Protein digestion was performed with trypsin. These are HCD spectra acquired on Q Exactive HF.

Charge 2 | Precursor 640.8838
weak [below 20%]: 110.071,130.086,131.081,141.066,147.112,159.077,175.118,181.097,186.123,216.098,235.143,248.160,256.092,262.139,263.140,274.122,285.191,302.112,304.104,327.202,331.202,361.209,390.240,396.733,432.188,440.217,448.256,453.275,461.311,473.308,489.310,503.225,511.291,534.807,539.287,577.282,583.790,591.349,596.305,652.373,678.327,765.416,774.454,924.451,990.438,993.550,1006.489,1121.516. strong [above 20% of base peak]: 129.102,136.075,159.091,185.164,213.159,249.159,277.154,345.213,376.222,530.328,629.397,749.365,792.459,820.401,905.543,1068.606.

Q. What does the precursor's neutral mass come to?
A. Computed: 1279.753 Da. Method: (m/z − 1.00728) × 2.

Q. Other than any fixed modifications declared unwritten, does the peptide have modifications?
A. None to report.

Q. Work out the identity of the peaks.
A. {"y1 +K": 147.112, "y2 +T": 248.160, "y3 +P": 345.213, "y4 +K": 473.308, "y5 +G": 530.328, "y6 +V": 629.397, "y7 +Y": 792.459, "y7++": 396.733, "y8 +I": 905.543, "y8++": 453.275, "y9 +Y": 1068.606, "y9++": 534.807, "y10++ +I": 591.349, "b2 +VI": 213.159, "b3 +Y": 376.222, "b4 +I": 489.310, "b5 +Y": 652.373, "y1-H2O": 129.102, "y1-NH3": 130.086, "y3-H2O": 327.202, "y7-H2O": 774.454, "a2": 185.164, "a4": 461.311, "internal GK": 186.123, "internal YV-CO": 235.143, "internal IY-CO": 249.159, "internal YV": 263.140, "internal IY": 277.154, "internal VGK": 285.191, "internal IYI": 390.240, "internal YIY": 440.217, "internal YVGK": 448.256, "internal YIYV": 539.287, "Y immonium": 136.075}

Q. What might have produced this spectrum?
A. VIYIYVGKPTK 0.99

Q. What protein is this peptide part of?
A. Biopolymer transport protein ExbD (SAMN05192540_1710, A0A1H4MPV0, Maribacter dokdonensis), residues 63 to 73 (not unique: other genes encoding it, 1).

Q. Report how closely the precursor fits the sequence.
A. The calculated m/z equals 640.8843; accordingly, the error equals -0.8 ppm.

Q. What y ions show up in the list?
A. y1, y2, y3, y4, y5, y6, y7, y8, y9 and y10.

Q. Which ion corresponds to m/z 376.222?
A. Ion b3 is the peak at m/z 376.222: the first 3 residues (VIY), charge 1+.